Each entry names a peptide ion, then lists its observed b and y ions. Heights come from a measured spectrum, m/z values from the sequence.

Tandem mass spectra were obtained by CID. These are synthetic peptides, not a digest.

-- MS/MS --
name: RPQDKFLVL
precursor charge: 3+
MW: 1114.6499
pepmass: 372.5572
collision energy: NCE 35
#mz  I [%]  Annotation
132.102  6  y1
191.614  1  b3 2+
231.170  1  y2
249.127  1  b4 2+
254.161  2  b2
310.213  1  y5 2+
313.174  1  b5 2+
344.254  1  y3
367.726  1  y6 2+
382.220  1  b3
386.709  1  b6 2+
431.755  2  y7 2+
443.251  4  b7 2+
480.282  1  y8 2+
491.323  1  y4
492.785  100  b8 2+
497.247  2  b4
619.418  1  y5
625.342  1  b5
734.445  1  y6
772.410  1  b6
885.494  1  b7

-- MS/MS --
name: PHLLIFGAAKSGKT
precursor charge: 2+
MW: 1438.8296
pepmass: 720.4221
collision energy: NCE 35
#mz  I [%]  Annotation
235.119  25  b2
248.160  1  y2
305.182  1  y3
348.203  10  b3
360.206  1  y8 2+
392.214  15  y4
425.253  1  b8 2+
461.287  17  b4
490.282  1  y10 2+
520.309  7  y5
524.819  1  b10 2+
568.335  1  b11 2+
574.371  28  b5
591.346  7  y6
596.846  3  b12 2+
603.366  4  y12 2+
660.893  100  b13 2+
662.383  8  y7
671.896  15  y13 2+
721.440  1  b6
778.461  6  b7
849.498  12  b8
866.473  40  y9
920.535  13  b9
979.557  25  y10
1048.630  9  b10
1092.641  24  y11
1135.662  3  b11
1192.684  4  b12
1205.725  21  y12
1320.779  1  b13
1342.784  1  y13

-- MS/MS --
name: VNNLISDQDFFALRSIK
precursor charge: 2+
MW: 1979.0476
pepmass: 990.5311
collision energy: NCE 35
#mz  I [%]  Annotation
328.162  10  b3
347.229  4  y3
441.246  20  b4
491.298  2  y8 2+
503.330  13  y4
554.330  18  b5
612.840  2  y10 2+
616.414  13  y5
641.362  3  b6
670.354  5  y11 2+
687.451  25  y6
713.870  9  y12 2+
756.389  10  b7
770.412  17  y13 2+
817.420  5  b14 2+
826.954  9  y14 2+
834.520  22  y7
860.936  4  b15 2+
883.975  37  y15 2+
884.447  37  b8
917.478  1  b16 2+
940.997  18  y16 2+
981.588  100  y8
999.474  3  b9
1096.615  23  y9
1146.543  3  b10
1224.674  79  y10
1293.611  3  b11
1339.700  21  y11
1364.648  3  b12
1426.733  93  y12
1477.732  2  b13
1539.817  29  y13
1633.833  7  b14
1652.901  2  y14
1720.865  3  b15
1766.944  1  y15
1833.949  4  b16
1880.986  1  y16

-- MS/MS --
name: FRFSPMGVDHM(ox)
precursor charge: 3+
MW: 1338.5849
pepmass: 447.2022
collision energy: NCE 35
#mz  I [%]  Annotation
152.060  1  y2 2+
152.592  1  b2 2+
166.053  5  y1
226.126  1  b3 2+
259.107  8  y4 2+
269.642  2  b4 2+
287.618  25  y5 2+
303.112  4  y2
304.177  9  b2
318.169  56  b5 2+
353.138  2  y6 2+
383.689  56  b6 2+
401.665  21  y7 2+
412.200  22  b7 2+
418.139  38  y3
451.245  1  b3
461.734  28  b8 2+
517.208  14  y4
518.715  6  y9 2+
519.247  3  b9 2+
538.277  14  b4
574.229  100  y5
587.777  6  b10 2+
596.766  3  y10 2+
635.330  1  b5
705.269  7  y6
766.370  17  b6
802.322  1  y7
823.392  5  b7
922.460  1  b8

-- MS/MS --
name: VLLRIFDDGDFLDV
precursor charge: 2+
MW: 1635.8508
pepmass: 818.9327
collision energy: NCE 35
#mz  I [%]  Annotation
233.113  1  y2
326.244  1  b3
346.197  3  y3
429.266  1  b7 2+
482.345  4  b4
486.779  1  b8 2+
493.266  3  y4
515.290  1  b9 2+
572.803  5  b10 2+
595.429  7  b5
608.293  1  y5
646.338  20  b11 2+
656.314  1  y11 2+
665.314  3  y6
702.880  32  b12 2+
712.856  1  y12 2+
742.497  18  b6
760.393  100  b13 2+
769.398  2  y13 2+
780.341  4  y7
857.524  10  b7
895.368  6  y8
972.551  7  b8
1029.573  3  b9
1042.436  4  y9
1144.600  20  b10
1155.520  3  y10
1291.668  22  b11
1311.622  2  y11
1404.752  14  b12
1424.706  1  y12
1519.779  1  b13
1537.790  1  y13

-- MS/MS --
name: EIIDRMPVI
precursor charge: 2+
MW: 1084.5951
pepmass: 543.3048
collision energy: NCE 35
#mz  I [%]  Annotation
231.170  1  y2
243.134  7  b2
308.186  1  y5 2+
314.177  2  b5 2+
356.218  2  b3
365.699  1  y6 2+
422.241  1  y7 2+
428.223  6  b7 2+
477.758  100  b8 2+
478.784  10  y8 2+
615.365  7  y5
627.346  2  b5
730.392  2  y6
758.387  1  b6
843.476  6  y7
855.439  1  b7
954.508  21  b8
956.560  3  y8